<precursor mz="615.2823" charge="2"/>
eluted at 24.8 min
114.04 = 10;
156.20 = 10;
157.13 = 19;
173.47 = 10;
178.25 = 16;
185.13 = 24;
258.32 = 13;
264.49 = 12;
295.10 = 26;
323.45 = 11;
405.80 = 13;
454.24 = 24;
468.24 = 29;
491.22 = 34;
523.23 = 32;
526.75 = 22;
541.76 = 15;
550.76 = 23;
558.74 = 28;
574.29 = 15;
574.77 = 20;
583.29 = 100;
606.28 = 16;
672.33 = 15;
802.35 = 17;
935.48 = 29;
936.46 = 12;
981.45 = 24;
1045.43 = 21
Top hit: LANEVRDHM(+15.99)E
Certainty: 99%
Also possible: none
Modifications: oxidation on M9 | Molecular formula: C49H80N16O19S | Theoretical neutral mass: 1228.5506 Da | Precursor error: -0.5 ppm | Share of listed intensity explained: 68% | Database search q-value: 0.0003 | Source protein: Receptor expression-enhancing protein (yop-1, Q9N4G8) | Order not fixed by the main ion series: N3-E4, V5-H8
Fragment matches: 583.29: precursor-CH4SO++; 491.22: y8-CH4SO++; 523.23: y8++; 468.24: b8++; 935.48: b8; 558.74: y9++; 295.10: y2; 981.45: y8-CH4SO; 185.13: b2; 526.75: y9-CH4SO++; 1045.43: y8; 157.13: a2; 802.35: y6; 606.28: precursor-H2O++; 541.76: b9++

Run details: The sample was obtained from Caenorhabditis elegans. Conditions of this sample: material: whole body; genotype: wild type; treatment: Escherichia coli OP50 (control); time: 12 h post L4 (young adult); medium: peptone-free medium plates. The digest was prepared with trypsin. How were the spectra acquired? On Orbitrap Fusion Lumos, using HCD.